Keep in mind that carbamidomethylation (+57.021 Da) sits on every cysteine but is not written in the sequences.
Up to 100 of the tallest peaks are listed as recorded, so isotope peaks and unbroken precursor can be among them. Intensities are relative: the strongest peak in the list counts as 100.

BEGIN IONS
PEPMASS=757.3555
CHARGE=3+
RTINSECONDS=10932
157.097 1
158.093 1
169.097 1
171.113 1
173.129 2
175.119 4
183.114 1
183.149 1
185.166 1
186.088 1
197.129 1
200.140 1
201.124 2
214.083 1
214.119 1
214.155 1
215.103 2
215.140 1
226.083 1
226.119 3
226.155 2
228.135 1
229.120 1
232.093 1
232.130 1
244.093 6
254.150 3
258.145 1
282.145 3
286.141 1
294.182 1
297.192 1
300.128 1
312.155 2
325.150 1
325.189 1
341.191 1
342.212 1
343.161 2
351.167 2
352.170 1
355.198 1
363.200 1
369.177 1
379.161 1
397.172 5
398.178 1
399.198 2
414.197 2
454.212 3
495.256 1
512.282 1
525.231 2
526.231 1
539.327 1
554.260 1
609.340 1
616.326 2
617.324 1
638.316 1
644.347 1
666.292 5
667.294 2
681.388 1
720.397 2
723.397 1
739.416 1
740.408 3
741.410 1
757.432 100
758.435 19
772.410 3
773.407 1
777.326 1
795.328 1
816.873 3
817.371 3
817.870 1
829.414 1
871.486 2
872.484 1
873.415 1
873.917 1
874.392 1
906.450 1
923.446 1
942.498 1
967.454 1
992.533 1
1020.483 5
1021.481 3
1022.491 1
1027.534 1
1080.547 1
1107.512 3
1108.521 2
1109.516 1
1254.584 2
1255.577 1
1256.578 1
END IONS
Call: [-17.0265]-QAVDQISSGFFSPKEPDCFK (prob. 99%)
Modified residues: cyclisation to pyroglutamate on the N-terminus
Chemical formula: C102H148N24O33S
Error: +3.8 ppm
Protein match: Glycogen phosphorylase, brain form (PYGB, P11216)
Position in protein: 741-760
Protein's organism: Homo sapiens
Marked peaks: 294.182 -> y2; 454.212 -> y3; 666.292 -> y5; 795.328 -> y6; 1020.483 -> y8; 1107.512 -> y9; 554.260 -> y9^2; 1254.584 -> y10; 816.873 -> y14^2; 873.415 -> y15^2; 282.145 -> b3; 397.172 -> b4; 525.231 -> b5; 638.316 -> b6; 777.326 -> y6-18; 379.161 -> b4-18; 254.150 -> a3; 369.177 -> a4; 214.083 -> SSG-18 internal; 232.093 -> SSG internal; 286.141 -> AVD internal; 343.161 -> VDQ internal; 355.198 -> PKE internal; 414.197 -> AVDQ internal; 398.178 -> b4 13C; 526.231 -> b5 13C; 667.294 -> y5 13C; 817.371 -> y14^2 13C; 817.870 -> y14^2 13C2; 873.917 -> y15^2 13C; 1021.481 -> y8 13C; 1022.491 -> y8 13C2; 1108.521 -> y9 13C; 1109.516 -> y9 13C2; 1255.577 -> y10 13C; 1256.578 -> y10 13C2

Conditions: Species: Homo sapiens. The sample was digested using trypsin. Fragmentation was done with HCD.